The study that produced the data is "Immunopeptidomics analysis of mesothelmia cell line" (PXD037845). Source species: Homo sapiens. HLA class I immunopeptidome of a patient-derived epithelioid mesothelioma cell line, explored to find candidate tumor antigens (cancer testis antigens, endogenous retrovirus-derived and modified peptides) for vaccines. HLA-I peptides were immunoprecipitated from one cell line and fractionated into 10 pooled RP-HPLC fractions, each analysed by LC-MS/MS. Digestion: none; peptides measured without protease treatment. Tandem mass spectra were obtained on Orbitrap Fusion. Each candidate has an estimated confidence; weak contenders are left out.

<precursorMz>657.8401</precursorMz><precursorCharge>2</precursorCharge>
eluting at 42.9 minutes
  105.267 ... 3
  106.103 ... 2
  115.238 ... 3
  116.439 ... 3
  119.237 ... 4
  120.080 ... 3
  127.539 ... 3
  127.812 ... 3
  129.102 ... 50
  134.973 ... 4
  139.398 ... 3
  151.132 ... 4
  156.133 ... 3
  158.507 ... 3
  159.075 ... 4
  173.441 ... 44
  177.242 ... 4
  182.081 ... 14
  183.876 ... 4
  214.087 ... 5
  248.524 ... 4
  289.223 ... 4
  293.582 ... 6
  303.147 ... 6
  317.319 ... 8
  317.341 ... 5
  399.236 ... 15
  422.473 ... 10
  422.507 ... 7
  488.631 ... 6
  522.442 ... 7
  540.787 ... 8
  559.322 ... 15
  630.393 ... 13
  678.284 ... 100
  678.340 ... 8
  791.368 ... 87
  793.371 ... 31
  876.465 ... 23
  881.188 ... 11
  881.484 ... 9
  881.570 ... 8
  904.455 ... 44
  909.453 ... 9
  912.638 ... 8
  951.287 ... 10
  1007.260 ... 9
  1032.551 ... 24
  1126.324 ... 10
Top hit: RENYDIIKTY
Estimated probability: 99%
PTMs: none | Chemical formula: C59H91N15O19 | Precursor mass error: +3.1 ppm | Cleavages seen: 5 of 9 | Protein match: Protein fem-1 homolog B (FEM1B, Q9UK73) | Location: 264-273 | Species: Homo sapiens | Observed mass: 1313.666 Da | Order taken from the database: R1-D5
What each peak is:
- y1, 182.081
- b5, 678.284
- b6, 791.368
- b7, 904.455
- b8, 1032.551